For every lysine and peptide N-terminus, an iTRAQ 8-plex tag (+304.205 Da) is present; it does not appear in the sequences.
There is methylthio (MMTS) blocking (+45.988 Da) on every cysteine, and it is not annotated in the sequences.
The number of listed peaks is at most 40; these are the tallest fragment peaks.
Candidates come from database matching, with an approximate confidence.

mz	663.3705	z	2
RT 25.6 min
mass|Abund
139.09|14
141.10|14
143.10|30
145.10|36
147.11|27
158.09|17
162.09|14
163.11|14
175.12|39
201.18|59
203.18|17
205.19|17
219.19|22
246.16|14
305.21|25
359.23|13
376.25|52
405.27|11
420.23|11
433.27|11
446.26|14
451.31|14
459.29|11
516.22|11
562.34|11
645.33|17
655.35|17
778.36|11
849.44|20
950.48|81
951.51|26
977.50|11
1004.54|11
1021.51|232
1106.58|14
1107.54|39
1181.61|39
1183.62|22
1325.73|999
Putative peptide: ATSSTQSLAR - 90%
Elemental formula: C47[13C]7H96N17[15N]O20
Theoretical neutral mass: 1324.7253 Da
Explained intensity: 60%
Protein match: Nuclear mitotic apparatus protein 1 (NUMA1, Q14980)
Location: 1850-1859
Precursor neutral mass: 1324.726 Da
Order not fixed by the main ion series: S3-S7
Peak labels: 175.12 [y1], 246.16 [y2], 359.23 [y3], 849.44 [y8], 950.48 [y9], 376.25 [b1], 459.29 [b2-H2O], 1325.73 [parent]

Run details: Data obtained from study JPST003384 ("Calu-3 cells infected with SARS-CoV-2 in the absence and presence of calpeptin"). Species sampled: Homo sapiens. Conditions of this sample: strain: Calu-3; material: cells. The enzyme used for digestion was trypsin. Measurements were performed with TripleTOF 5600 as the instrument.